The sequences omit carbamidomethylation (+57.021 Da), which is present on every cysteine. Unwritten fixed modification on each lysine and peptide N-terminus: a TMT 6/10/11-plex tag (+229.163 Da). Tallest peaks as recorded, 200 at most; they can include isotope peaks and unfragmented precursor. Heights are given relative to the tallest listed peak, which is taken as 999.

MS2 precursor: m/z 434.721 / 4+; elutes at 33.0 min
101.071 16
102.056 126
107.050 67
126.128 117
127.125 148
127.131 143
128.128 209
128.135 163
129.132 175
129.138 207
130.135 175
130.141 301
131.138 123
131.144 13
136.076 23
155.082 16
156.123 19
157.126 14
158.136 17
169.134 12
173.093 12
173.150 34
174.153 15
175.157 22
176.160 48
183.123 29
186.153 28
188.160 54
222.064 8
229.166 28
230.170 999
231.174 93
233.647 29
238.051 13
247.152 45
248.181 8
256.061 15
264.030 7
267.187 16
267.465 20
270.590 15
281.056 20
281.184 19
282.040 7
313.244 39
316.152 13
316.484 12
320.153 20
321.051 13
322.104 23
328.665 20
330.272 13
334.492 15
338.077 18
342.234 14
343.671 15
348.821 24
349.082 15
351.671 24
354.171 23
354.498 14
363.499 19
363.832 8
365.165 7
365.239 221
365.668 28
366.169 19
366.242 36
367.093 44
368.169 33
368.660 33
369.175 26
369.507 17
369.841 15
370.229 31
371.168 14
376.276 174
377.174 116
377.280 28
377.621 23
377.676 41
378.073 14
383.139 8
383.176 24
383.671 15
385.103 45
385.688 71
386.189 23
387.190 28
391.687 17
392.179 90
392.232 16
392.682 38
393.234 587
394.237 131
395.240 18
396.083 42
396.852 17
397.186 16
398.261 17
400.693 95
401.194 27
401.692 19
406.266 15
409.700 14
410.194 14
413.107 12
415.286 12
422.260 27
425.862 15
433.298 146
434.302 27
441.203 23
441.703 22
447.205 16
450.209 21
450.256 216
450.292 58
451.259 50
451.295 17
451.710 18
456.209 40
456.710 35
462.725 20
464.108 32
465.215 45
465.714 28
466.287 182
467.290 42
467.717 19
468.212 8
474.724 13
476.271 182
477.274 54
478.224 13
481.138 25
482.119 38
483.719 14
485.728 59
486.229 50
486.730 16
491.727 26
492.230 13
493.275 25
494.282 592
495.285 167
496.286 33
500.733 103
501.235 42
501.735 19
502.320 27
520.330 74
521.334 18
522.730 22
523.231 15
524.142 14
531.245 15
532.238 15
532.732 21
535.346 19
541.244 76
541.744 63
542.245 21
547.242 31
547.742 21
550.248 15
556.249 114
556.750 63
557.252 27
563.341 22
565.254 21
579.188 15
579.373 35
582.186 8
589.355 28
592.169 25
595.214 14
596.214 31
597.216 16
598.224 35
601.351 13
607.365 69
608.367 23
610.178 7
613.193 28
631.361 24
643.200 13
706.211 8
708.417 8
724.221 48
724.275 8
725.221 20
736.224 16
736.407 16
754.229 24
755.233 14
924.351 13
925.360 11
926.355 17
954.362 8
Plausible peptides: unknown
Measured neutral mass: 1734.855 Da

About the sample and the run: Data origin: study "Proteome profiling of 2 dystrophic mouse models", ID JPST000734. The sample was obtained from Mus musculus. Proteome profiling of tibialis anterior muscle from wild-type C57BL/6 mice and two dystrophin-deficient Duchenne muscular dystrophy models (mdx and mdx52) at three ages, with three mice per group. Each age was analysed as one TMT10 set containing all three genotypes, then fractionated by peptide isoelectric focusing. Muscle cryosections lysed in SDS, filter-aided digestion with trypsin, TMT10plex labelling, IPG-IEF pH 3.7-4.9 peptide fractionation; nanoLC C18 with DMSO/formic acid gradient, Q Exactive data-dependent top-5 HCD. Experimental condition: strain: C57BL/6 background; material: tibialis anterior muscle; health: mixed: healthy and Duchenne muscular dystrophy models; time: 16 weeks of age; multiplexed genotypes: wild type, mdx, mdx52 (3 mice each); fraction: IEF fraction 53. The peptides result from digestion with trypsin. These are HCD spectra acquired on Q Exactive.